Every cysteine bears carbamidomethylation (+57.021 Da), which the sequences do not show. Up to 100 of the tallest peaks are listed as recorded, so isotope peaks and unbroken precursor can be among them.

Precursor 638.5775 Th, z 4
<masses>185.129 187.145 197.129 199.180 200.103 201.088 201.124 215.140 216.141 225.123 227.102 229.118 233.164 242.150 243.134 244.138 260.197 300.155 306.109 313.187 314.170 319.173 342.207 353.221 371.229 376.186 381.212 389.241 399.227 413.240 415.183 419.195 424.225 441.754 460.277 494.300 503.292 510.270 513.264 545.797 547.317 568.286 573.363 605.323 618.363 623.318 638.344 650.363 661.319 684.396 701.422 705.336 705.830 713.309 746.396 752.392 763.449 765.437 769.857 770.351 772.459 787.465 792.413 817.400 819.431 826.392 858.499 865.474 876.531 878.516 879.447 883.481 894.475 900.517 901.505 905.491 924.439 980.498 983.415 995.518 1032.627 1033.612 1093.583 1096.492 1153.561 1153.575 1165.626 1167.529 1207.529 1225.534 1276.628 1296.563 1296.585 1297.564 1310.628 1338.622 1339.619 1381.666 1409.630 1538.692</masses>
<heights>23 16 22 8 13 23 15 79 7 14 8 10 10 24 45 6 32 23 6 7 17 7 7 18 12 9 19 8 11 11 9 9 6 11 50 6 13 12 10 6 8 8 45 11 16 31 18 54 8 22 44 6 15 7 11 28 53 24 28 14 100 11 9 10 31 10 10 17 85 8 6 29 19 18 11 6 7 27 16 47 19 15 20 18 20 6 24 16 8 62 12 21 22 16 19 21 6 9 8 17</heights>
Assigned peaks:
260.197 y2 +LK
389.241 y3 +E
460.277 y4 +A
573.363 y5 +I
701.422 y6 +Q
772.459 y7 +A
900.517 y8 +Q
243.134 b2 +LE
300.155 b3 +G
415.183 b4 +D
1225.534 b11
1338.622 b12 +I
705.336 b13 2+ +A
1538.692 b14 +E
769.857 b14 2+
826.392 b15 2+ +L
371.229 y3-H2O
684.396 y6-NH3
342.207 y6-H2O 2+
441.754 y8-H2O 2+
225.123 b2-H2O
1207.529 b11-H2O
215.140 a2
1310.628 a12
313.187 internal QIA
314.170 internal IAE
216.141 a2 M+1
244.138 b2 M+1
1339.619 b12 M+1
Call: LEGDSTELHDQIAELQAQIAELK
Confidence: 99%
Modifications: none
Monoisotopic mass: 2550.2813 Da
Cleavages seen: 14 of 22
Source protein: Myosin-9 isoform X1 (myh9b, A0AC58J082)
Measured neutral mass: 2550.281 Da

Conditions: Species of origin: Danio rerio. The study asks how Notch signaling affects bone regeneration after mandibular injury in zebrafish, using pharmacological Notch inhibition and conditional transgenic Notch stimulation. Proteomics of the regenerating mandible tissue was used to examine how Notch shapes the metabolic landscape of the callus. Sample details: material: regenerating mandible tissue. The digest was prepared with trypsin. Which instrument? Q Exactive HF. Peaks come from MaxQuant's processed lists, in which most multiply charged fragments are given as 1+.